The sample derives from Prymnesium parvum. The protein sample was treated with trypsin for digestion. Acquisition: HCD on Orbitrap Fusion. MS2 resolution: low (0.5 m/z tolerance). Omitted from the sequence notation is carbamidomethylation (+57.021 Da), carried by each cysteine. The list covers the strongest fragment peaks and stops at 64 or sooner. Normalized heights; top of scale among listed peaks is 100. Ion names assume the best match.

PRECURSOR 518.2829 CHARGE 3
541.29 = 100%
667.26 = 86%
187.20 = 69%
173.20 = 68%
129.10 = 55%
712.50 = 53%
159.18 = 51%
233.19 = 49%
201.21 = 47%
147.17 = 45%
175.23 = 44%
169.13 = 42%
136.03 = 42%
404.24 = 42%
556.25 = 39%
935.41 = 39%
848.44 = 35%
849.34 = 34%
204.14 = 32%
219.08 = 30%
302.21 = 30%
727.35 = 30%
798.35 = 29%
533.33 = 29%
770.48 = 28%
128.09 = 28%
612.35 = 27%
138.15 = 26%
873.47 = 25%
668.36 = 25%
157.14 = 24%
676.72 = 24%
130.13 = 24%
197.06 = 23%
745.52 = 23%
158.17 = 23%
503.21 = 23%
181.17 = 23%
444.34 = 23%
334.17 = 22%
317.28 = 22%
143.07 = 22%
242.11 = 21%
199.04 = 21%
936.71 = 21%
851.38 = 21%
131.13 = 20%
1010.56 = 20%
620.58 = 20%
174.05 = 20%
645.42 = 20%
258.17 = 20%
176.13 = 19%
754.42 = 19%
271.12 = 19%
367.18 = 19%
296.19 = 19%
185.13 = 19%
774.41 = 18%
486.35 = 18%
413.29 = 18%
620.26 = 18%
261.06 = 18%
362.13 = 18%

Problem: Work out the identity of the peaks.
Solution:
157.14  y1-H2O
159.18  y3++
173.20  a2
175.23  y1
201.21  b2
296.19  b3-H2O
317.28  y3
404.24  y4
486.35  y5-NH3
503.21  y5
556.25  y10++
620.58  y11++
645.42  b12-H2O++
745.52  y7
873.47  y8
1010.56  y9

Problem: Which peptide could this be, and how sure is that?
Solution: VTLQTHQELVSAAR
ID confidence: 99%
Other contenders: none

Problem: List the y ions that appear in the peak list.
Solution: y1, y3, y4, y5, y7, y8, y9, y10 and y11.

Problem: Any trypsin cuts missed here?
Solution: Missed sites: 0.

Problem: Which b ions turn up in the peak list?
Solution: b2.